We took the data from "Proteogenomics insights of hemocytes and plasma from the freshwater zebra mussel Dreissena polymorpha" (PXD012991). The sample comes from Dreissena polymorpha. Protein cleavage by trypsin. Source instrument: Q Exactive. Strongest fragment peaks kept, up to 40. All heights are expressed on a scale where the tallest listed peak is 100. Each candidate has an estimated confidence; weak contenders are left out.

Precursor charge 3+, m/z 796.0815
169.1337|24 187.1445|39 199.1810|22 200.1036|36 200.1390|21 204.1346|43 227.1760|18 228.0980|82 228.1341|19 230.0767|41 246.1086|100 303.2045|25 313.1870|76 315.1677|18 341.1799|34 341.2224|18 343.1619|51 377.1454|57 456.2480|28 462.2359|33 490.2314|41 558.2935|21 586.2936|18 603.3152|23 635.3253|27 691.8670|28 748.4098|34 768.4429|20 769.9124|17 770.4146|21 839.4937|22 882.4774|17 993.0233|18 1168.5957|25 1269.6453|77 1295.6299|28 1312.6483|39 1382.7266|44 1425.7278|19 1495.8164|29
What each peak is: none
Possible sequences: unassigned
Measured neutral mass: 2385.223 Da